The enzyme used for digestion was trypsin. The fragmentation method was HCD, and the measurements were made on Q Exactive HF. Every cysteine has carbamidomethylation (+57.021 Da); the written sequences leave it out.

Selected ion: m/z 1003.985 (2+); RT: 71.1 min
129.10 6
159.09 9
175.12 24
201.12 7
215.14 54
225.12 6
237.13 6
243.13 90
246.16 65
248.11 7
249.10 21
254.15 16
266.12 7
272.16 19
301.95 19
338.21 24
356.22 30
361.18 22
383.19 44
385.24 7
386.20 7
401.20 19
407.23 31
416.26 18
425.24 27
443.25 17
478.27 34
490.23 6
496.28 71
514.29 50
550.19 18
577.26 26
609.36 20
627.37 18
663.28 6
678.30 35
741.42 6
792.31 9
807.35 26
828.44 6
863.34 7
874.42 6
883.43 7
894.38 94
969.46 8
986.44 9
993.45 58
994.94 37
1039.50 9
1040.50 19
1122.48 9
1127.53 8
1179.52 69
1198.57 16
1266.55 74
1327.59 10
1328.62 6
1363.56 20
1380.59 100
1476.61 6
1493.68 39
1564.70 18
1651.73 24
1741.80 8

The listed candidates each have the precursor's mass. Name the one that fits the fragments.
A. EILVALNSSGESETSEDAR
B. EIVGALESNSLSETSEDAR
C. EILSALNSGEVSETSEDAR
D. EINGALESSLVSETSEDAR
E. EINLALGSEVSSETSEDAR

C. Matched fragment ions of the b and y series: 11 for A, 9 for B, 23 for C, 10 for D and 9 for E.

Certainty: 0.90
Fragment ions:
175.12,y1
201.12,internal LS
215.14,a2
225.12,b2-H2O
243.13,b2
246.16,y2
254.15,internal LSA-H2O
272.16,internal LSA
338.21,b3-H2O
356.22,b3
361.18,y3
385.24,internal ILSA
425.24,b4-H2O
443.25,b4
490.23,y4
496.28,b5-H2O
514.29,b5
577.26,y5
609.36,b6-H2O
627.37,b6
678.30,y6
741.42,b7
807.35,y7
828.44,b8
894.38,y8
993.45,y9
1122.48,y10
1179.52,y11
1266.55,y12
1363.56,y13-NH3
1380.59,y13
1493.68,y14
1564.70,y15
1651.73,y16